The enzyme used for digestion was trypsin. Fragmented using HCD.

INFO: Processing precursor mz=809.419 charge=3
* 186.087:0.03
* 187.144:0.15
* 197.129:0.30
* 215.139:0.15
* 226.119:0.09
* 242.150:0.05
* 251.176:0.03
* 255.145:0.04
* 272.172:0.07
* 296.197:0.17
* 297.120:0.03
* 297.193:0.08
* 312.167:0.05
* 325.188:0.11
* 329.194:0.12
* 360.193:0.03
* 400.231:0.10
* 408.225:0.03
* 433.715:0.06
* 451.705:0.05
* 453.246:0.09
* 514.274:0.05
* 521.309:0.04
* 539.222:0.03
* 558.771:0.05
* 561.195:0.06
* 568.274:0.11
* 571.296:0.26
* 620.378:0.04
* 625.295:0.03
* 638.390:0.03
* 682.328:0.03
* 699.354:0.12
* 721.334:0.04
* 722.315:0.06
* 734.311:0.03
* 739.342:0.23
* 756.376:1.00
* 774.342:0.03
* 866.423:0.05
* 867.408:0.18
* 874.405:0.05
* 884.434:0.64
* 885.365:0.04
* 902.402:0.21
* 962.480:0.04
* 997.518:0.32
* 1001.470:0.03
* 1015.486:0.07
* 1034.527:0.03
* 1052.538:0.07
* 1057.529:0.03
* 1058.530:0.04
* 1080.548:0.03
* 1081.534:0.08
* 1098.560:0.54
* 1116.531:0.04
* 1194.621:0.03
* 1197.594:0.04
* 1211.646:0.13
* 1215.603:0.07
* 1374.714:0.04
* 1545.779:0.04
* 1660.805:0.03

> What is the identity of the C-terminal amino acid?
Arginine, written R.

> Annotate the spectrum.
y2 +PR (272.172), y3 +G (329.194), y4 +A (400.231), y5 +N (514.274), y6 +G (571.296), y7 +Q (699.354), y8 +G (756.376), y9 +Q (884.434), y10 +L (997.518), y11 +T (1098.560), y12 +L (1211.646), y13 +Y (1374.714), y15 +GN (1545.779), y16 +D (1660.805), b2 +IT (215.139), b7 (638.390), b11 (1052.538), b12 +Y (1215.603), y2-NH3 (255.145), y3-NH3 (312.167), y7-NH3 (682.328), y8-NH3 (739.342), y9-NH3 (867.408), y11-H2O (1080.548), y11-NH3 (1081.534), y12-NH3 (1194.621), b2-H2O (197.129), b3-H2O (296.197), b6-H2O (521.309), b7-H2O (620.378), b11-H2O (1034.527), b12-H2O (1197.594), a2 (187.144), internal QG (186.087), internal PAG (226.119), internal LQ (242.150), internal VPAG (325.188), internal PAGVQ (453.246), internal PAGVQD (568.274)

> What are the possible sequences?
ITVPAGVQDGNYLTLQGQGNAGPR, probability 99%

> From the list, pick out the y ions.
y2, y3, y4, y5, y6, y7, y8, y9, y10, y11, y12, y13, y15 and y16.

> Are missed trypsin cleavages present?
No, none.

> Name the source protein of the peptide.
Chaperone protein DnaJ (dnaJ, Q8KCD8), residues 245 to 268.

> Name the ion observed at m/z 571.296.
The m/z 571.296 peak is y6, meaning the last 6 residues (GNAGPR), charge 1+.